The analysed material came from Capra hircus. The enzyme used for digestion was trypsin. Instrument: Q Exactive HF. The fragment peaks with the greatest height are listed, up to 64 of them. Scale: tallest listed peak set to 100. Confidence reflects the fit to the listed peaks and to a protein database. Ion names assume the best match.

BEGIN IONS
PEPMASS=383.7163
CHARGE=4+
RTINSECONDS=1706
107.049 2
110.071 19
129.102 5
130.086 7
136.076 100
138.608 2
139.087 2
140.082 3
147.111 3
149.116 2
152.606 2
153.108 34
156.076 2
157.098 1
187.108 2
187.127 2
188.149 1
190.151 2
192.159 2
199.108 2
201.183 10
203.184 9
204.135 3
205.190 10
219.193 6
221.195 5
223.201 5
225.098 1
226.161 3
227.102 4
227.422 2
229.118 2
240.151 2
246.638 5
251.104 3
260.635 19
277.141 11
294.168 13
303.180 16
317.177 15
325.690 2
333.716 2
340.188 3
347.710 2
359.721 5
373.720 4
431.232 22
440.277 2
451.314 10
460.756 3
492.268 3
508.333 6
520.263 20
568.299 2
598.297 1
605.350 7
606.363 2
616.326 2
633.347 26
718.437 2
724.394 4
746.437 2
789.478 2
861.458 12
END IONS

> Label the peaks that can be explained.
{"451.314": "y1", "226.161": "y1^2", "508.333": "y2", "746.437": "b5", "861.458": "b6", "718.437": "a5", "136.076": "imm(Y)"}

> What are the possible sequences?
1. [+304.2054]-AAGLEDYGK[+304.2054] (0.85)

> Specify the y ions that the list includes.
y1 and y2.

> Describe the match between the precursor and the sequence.
Calculation gives m/z 383.7199, hence an error of -9.3 ppm.